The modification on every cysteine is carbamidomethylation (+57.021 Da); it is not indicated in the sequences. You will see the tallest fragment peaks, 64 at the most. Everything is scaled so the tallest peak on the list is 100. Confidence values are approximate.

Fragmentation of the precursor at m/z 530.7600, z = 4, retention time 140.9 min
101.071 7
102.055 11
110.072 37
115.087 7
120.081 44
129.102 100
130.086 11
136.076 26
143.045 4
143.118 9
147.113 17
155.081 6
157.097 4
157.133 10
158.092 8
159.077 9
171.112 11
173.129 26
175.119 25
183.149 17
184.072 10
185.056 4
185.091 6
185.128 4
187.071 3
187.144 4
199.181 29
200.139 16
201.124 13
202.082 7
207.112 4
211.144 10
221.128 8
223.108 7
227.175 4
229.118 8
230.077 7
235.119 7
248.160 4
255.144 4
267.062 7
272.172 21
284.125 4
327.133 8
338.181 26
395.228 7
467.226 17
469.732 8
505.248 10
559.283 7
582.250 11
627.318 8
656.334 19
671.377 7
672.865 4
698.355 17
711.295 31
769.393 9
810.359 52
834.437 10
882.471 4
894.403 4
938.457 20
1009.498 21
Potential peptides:
1. NDANRLQDAIAKVEDEYR (fairly confident)
Mods: none | Chemical formula: C88H142N28O33 | Theoretical neutral mass: 2119.0294 Da | Bond coverage: 9 of 17 | Source protein: Cytospin-A (SPECC1L, Q69YQ0) | Protein positions: 635-652 | Neutral mass: 2119.011 Da | Order not shown by the fragments: N1-D2, A3-I10
Labelled peaks: 175.119 y1+ | 338.181 y2+ | 467.226 y3+ | 582.250 y4+ | 711.295 y5+ | 810.359 y6+ | 938.457 y7+ | 469.732 y7++ | 1009.498 y8+ | 505.248 y8++ | 230.077 b2+ | 158.092 y1-NH3+ | 202.082 a2+ | 101.071 immonium Q | 102.055 immonium E | 136.076 immonium Y

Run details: The sample analysed here came from Homo sapiens. Recorded for this sample: material: fibroblast cells; treatment: interleukin 1-beta; extract: nuclear protein fraction; method: data-dependent LC-MS/MS, Q Exactive, label-free. For digestion, trypsin was used. The method of fragmentation was HCD.